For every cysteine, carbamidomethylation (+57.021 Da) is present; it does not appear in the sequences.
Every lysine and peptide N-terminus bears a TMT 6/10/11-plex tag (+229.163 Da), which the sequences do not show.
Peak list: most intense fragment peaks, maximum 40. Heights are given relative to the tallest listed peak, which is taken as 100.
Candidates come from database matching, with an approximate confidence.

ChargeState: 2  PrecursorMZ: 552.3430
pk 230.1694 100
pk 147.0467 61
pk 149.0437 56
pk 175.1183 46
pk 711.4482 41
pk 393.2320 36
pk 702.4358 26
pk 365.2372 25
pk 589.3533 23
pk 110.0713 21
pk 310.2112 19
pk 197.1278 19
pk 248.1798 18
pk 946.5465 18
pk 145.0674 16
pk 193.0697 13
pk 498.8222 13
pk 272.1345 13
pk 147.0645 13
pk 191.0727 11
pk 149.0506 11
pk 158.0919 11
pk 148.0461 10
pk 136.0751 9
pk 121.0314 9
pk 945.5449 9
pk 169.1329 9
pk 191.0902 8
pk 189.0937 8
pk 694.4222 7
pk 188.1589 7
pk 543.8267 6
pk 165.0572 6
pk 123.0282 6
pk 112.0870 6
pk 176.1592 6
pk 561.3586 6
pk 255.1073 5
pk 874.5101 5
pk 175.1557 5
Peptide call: YPVLINR (confidence 99%)
Mods: only the fixed ones; Mass error: +1.2 ppm; Bonds covered: 4 of 6; Precursor neutral mass: 1102.671 Da; Order taken from the database: P2-V3, I5-N6
Peaks accounted for: 175.1183: y1 +R; 711.4482: y6; 393.2320: b1 +Y; 589.3533: b3 +PV; 702.4358: b4 +L; 158.0919: y1-NH3; 272.1345: y2-NH3; 694.4222: y6-NH3; 365.2372: a1; 561.3586: a3; 543.8267: precursor-NH3(2+); 310.2112: int PVL; 112.0870: R-NH3 immonium; 136.0751: Y immonium; 230.1694: cleaved tag

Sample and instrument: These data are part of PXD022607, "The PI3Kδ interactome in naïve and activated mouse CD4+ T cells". Taxonomy: Mus musculus. Recorded for this sample: material: CD4+ T cell blasts; extract: streptavidin affinity purification; mixed: p110δ-AviTag vs control pull-down, unstimulated vs TCR-stimulated. Protease: trypsin. Spectra from Q Exactive Plus, fragmentation method HCD.